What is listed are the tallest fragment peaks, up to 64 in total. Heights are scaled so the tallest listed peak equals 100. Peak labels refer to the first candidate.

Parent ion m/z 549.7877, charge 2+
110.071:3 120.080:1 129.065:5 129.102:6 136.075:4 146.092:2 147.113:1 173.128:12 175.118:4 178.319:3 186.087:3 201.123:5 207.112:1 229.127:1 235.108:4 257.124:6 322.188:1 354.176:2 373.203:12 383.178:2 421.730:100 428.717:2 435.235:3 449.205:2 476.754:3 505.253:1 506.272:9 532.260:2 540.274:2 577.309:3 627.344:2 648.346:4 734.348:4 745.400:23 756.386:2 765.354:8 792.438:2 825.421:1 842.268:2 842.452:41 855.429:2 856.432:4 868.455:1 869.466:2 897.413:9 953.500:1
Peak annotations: 175.118: y1 | 322.188: y2 | 506.272: y4 | 577.309: y5 | 648.346: y6 | 745.400: y7 | 373.203: y7^2+ | 842.452: y8 | 421.730: y8^2+ | 129.065: b2 | 257.124: b3 | 354.176: b4 | 825.421: y8-17 | 476.754: y9-18^2+ | 229.127: a3 | 186.087: internal-GQ | 207.112: internal-SF-28 | 235.108: internal-SF | 120.080: imm. F
Interpretation: AGQPPAAPSFR (99%)
Precursor mass error: -0.9 ppm; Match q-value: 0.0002; From protein: Adenylate cyclase (FGENESH: predicted gene_3.471, A0A0K3C8T6); Location: 1997-2007; Measured neutral mass: 1097.561 Da; Residues the ladder does not order: A1-G2, P8-S9

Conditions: Organisms in this study: Yarrowia lipolytica and Rhodotorula toruloides. Digestion: trypsin. For these spectra the fragmentation method was HCD.